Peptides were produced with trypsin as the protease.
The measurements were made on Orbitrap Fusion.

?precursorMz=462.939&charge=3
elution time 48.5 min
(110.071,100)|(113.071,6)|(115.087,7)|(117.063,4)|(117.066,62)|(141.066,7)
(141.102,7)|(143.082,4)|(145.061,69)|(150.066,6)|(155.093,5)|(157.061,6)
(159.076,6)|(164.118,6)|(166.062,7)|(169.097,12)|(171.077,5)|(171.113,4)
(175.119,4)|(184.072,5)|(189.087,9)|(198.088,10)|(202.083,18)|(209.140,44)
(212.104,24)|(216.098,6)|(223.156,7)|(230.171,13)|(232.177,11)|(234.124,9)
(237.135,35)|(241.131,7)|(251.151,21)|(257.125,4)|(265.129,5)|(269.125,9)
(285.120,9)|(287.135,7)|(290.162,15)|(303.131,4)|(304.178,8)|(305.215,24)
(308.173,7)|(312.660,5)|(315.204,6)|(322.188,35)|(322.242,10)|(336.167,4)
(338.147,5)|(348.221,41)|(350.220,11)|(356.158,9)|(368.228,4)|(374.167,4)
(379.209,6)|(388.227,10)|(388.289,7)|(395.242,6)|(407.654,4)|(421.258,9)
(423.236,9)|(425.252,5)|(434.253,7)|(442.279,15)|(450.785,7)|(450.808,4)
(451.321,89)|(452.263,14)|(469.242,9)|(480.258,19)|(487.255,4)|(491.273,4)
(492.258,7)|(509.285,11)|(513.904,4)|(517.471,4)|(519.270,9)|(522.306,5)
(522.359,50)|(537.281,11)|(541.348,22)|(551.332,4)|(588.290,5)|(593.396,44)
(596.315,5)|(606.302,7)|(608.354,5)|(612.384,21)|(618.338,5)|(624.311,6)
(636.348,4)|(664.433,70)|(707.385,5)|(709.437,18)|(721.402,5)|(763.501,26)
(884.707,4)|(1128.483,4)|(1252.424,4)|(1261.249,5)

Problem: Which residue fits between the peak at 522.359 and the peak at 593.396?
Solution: The gap comes to 71.037. The residue that fits is alanine (A), residue mass 71.037.

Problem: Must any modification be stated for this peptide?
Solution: Yes. Present: a TMTpro tag on K12.

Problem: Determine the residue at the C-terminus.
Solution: K (lysine).

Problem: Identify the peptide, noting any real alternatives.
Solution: {"SGGTALHVAAAK(+304.21)": 0.99}

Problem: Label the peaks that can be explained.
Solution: 451.321 = y1 +K(+304.21), 522.359 = y2 +A, 593.396 = y3 +A, 664.433 = y4 +A, 763.501 = y5 +V, 450.785 = y6 2+ +H, 145.061 = b2 +SG, 202.083 = b3 +G, 303.131 = b4 +T, 374.167 = b5 +A, 487.255 = b6 +L, 624.311 = b7 +H, 312.660 = b7 2+, 184.072 = b3-H2O, 285.120 = b4-H2O, 356.158 = b5-H2O, 469.242 = b6-H2O, 606.302 = b7-H2O, 117.066 = a2, 596.315 = a7, 115.087 = int AA-CO, 141.066 = int GT-H2O, 143.082 = int AA, 159.076 = int GT, 171.113 = int VA, 198.088 = int GGT-H2O, 209.140 = int HV-CO, 216.098 = int GGT, 223.156 = int LH-CO, 237.135 = int HV, 251.151 = int LH, 287.135 = int GGTA, 308.173 = int HVA, 322.188 = int ALH, 350.220 = int LHV, 379.209 = int HVAA, 421.258 = int ALHV, 423.236 = int TALH, 110.071 = imm. H, 305.215 = cleaved tag

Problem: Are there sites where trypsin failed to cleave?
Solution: No.

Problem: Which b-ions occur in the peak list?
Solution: b2, b3, b4, b5, b6 and b7.